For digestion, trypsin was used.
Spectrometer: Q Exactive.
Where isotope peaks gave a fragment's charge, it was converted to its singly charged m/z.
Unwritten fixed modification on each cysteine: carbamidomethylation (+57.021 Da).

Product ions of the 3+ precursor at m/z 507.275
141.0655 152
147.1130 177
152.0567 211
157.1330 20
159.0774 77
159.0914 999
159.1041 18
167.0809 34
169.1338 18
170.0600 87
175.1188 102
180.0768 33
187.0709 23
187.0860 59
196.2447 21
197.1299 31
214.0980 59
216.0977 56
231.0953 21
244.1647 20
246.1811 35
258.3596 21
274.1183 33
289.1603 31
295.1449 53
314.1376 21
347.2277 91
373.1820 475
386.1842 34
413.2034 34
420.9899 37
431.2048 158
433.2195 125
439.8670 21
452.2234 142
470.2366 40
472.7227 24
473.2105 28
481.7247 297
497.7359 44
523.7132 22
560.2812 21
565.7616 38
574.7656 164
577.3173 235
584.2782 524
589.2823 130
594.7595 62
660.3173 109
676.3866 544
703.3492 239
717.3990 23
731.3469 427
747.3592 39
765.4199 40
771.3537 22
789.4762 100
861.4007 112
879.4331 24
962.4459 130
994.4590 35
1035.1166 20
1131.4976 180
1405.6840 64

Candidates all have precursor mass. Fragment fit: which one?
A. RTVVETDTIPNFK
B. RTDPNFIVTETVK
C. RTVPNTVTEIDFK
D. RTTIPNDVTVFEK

Select B (RTDPNFIVTETVK). Matched fragment ions of the b and y series: 1 for A, 11 for B, 1 for C and 1 for D.

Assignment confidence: very high, 99%
Peak labels: y1 at 147.1130, y2 at 246.1811, y5^2+ at 289.1603, y3 at 347.2277, b3 at 373.1820, b4-H2O at 452.2234, b4 at 470.2366, y5 at 577.3173, b5 at 584.2782, y6 at 676.3866, a6 at 703.3492, b6 at 731.3469, y7 at 789.4762